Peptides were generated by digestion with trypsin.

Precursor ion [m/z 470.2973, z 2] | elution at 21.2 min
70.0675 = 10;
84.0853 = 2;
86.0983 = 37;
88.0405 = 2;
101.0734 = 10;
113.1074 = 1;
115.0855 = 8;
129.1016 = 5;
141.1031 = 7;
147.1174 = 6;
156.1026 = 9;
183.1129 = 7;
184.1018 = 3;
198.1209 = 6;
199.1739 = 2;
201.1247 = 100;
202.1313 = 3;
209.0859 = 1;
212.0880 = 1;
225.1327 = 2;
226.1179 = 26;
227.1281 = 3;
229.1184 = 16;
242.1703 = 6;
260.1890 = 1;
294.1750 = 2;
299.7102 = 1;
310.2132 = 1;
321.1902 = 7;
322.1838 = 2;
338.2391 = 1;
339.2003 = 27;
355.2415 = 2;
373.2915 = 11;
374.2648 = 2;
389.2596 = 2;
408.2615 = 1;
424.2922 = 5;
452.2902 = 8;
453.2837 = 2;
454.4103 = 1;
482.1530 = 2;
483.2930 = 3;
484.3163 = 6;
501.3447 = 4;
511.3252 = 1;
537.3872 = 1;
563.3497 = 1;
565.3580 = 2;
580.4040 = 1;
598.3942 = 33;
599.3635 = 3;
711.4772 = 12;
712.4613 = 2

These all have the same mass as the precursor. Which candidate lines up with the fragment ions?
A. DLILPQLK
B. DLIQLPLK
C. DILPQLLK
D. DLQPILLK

Result: C, DILPQLLK. Matches (b and y ions) = 6 for A, 6 for B, 8 for C and 5 for D.

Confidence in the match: very strong
Interpreted peaks: 147.1174: y1+; 260.1890: y2+; 373.2915: y3+; 501.3447: y4+; 598.3942: y5+; 299.7102: y5++; 711.4772: y6+; 229.1184: b2+; 129.1016: y1-H2O+; 484.3163: y4-NH3+; 88.0405: a1+; 201.1247: a2+; 198.1209: PQ-CO internal; 226.1179: PQ internal; 339.2003: LPQ internal; 355.2415: QLL internal; 452.2902: ILPQ internal; 70.0675: P immonium; 86.0983: L/I immonium; 101.0734: Q immonium; 202.1313: a2+ 13C